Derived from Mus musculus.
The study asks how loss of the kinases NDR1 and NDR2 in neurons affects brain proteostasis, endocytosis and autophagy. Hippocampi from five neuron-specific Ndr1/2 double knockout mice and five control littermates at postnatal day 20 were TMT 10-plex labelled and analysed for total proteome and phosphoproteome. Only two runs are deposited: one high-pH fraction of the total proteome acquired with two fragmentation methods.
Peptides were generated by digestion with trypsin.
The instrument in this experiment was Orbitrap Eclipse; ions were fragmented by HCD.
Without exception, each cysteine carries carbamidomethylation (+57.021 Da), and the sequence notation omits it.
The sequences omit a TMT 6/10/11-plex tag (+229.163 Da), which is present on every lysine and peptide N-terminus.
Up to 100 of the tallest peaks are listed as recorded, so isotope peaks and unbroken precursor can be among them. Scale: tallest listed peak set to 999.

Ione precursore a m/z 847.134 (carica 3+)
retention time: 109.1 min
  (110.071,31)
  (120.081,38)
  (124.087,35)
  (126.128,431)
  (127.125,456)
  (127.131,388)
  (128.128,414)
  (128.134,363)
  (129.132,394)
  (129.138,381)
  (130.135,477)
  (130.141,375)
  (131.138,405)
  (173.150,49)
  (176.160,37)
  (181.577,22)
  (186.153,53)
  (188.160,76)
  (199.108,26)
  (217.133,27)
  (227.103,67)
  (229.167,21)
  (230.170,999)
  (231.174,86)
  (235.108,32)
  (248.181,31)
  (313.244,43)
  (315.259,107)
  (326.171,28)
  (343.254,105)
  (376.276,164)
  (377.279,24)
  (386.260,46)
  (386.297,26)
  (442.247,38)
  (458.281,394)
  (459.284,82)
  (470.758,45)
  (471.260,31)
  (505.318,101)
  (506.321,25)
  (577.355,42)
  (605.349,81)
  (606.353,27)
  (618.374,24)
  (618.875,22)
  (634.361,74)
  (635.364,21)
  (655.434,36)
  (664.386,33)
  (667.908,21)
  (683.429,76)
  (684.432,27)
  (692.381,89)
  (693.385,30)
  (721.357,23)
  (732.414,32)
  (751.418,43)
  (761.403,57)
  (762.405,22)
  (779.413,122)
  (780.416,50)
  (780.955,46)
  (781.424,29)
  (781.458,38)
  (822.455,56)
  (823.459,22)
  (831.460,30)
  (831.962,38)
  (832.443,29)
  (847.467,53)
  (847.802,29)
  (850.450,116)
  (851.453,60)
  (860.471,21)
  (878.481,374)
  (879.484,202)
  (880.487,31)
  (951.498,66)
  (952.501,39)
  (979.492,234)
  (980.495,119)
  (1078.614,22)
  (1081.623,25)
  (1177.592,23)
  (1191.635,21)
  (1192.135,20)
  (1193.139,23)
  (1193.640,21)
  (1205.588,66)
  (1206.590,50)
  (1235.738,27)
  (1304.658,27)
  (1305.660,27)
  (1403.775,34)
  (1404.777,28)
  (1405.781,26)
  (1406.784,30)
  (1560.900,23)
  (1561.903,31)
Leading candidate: LDFSSAEPEVKPFEEK
Probability correct: 99%
Formula: C108[13C]12H186N21[15N]3O35
Monoisotopic mass: 2538.3826 Da
Explained intensity: 90%
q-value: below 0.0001
Protein match: Dedicator of cytokinesis protein 9 (Dock9, Q8BIK4)
Location: 359-374
Taxon: Mus musculus
Order not shown by the fragments: P8-E9, P12-F13
Assigned peaks: 120.081 = imm. F, 126.128 = tag reporter, 127.125 = tag reporter, 127.131 = tag reporter, 128.128 = tag reporter, 128.134 = tag reporter, 129.132 = tag reporter, 129.138 = tag reporter, 130.135 = tag reporter, 130.141 = tag reporter, 131.138 = tag reporter, 199.108 = int EP-CO, 227.103 = int EP, 230.170 = intact tag, 231.174 = intact tag+i, 235.108 = int FS, 315.259 = a1, 326.171 = int PEV, 343.254 = b1, 376.276 = y1, 377.279 = y1+i, 458.281 = b2, 459.284 = b2+i, 505.318 = y2, 506.321 = y2+i, 577.355 = a3, 605.349 = b3, 606.353 = b3+i, 618.374 = y6^2, 618.875 = y6^2+i, 634.361 = y3, 635.364 = y3+i, 664.386 = a4, 667.908 = y7^2, 683.429 = int PEVK, 684.432 = int PEVK+i, 692.381 = b4, 693.385 = b4+i, 751.418 = a5, 761.403 = b5-H2O, 762.405 = b5-H2O+i, 779.413 = b5, 780.416 = b5+i, 780.955 = y9^2, 781.424 = b5+2i, 781.458 = y9^2+i, 822.455 = b11-H2O^2, 831.460 = b11^2, 831.962 = b11^2+i, 832.443 = b6-H2O, 850.450 = b6, 851.453 = b6+i, 860.471 = y5-H2O, 878.481 = y5, 879.484 = y5+i, 880.487 = y5+2i, 951.498 = a7, 952.501 = a7+i, 979.492 = b7, 980.495 = b7+i, 1177.592 = a9, 1205.588 = b9, 1206.590 = b9+i, 1235.738 = y6, 1304.658 = b10, 1305.660 = b10+i, 1560.900 = y9, 1561.903 = y9+i